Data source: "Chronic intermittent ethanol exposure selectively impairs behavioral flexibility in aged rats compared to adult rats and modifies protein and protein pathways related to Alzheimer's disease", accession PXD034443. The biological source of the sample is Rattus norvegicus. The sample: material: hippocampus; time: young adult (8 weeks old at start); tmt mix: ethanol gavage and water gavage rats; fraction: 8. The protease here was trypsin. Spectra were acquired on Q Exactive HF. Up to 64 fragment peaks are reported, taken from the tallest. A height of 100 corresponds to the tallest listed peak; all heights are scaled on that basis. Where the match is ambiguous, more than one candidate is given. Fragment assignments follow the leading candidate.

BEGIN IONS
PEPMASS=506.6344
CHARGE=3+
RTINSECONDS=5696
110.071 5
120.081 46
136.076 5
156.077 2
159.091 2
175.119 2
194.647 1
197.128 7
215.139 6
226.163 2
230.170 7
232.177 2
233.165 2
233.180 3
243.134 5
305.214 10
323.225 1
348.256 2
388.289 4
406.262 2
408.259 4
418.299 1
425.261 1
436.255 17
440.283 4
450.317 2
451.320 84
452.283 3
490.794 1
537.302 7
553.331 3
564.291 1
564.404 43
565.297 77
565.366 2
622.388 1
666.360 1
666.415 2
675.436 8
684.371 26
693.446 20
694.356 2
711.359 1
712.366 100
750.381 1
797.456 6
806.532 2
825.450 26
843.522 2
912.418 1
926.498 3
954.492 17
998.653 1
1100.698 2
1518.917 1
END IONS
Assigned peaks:
y1: 451.320
y1^2: 226.163
y2: 564.404
y3: 693.446
y4: 806.532
b1: 436.255
b2: 565.297
b3: 712.366
b4: 825.450
b5: 954.492
y3-18: 675.436
b3-18: 694.356
a1: 408.259
a2: 537.302
a3: 684.371
a4: 797.456
a5: 926.498
internal LE-28: 215.139
internal LE: 243.134
immonium F: 120.081
tag ion: 305.214
Likeliest peptide: (tmtpro)-MEFLELK(tmtpro)
ID confidence: very high
Monoisotopic mass: 1516.8820 Da
Precursor error: -0.4 ppm
Bond coverage: 6 of 6
Order taken from the database: none